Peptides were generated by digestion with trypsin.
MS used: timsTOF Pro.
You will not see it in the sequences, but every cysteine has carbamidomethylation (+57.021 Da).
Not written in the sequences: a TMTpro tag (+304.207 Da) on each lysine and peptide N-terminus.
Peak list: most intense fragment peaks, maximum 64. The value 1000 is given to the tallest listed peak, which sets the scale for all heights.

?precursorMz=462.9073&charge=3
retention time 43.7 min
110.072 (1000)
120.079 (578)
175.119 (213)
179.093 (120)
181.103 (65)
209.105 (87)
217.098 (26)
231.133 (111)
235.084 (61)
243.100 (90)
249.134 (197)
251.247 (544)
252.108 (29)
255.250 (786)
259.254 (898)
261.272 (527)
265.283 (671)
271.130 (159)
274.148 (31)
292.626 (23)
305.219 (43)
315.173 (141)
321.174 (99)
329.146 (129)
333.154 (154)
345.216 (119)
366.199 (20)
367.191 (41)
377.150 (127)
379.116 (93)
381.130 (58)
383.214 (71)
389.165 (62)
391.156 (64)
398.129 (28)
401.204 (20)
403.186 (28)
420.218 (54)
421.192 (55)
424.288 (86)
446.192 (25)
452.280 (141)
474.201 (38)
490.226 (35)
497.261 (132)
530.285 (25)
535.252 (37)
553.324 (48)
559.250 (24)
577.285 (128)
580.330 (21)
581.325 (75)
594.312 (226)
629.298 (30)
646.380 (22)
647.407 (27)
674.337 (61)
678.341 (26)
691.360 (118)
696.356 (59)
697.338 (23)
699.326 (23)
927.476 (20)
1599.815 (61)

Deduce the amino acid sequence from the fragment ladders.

The precursor at m/z 462.9073 with charge 3+ has a neutral mass of 1385.700 Da.

With water plus a proton (19.018) as the starting point, the y ladder from the C-terminus reads:
y1 175.119: +156.101 = R
y3 383.214: +208.095 = tentatively A + H, order unknown
y4 497.261: +114.047 = N
y5 594.312: +97.051 = P
y6 691.360: +97.048 = P
Interval from the last y ion to the full peptide (MH+): 695.35 = a gap of unknown composition

b series, N-terminal residue first, counted from a proton (1.007):
b1 452.280: +451.273 = F with the terminal +304.21
b2 581.325: +129.045 = E
b3 696.356: +115.031 = D

Combined: FEDPPN<gap 208.095>R. These steps give only the mass of each gap.

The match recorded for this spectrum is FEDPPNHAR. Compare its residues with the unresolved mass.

208.095 = HA (calculated 208.096)
Peptide mass: 1385.701 Da (calculated).

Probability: 99%
Assigned peaks:
175.119,y1
383.214,y3
497.261,y4
249.134,y4++
594.312,y5
691.360,y6
452.280,b1
581.325,b2
696.356,b3
577.285,y5-NH3
674.337,y6-NH3
678.341,b3-H2O
424.288,a1
553.324,a2
110.072,imm. H
120.079,imm. F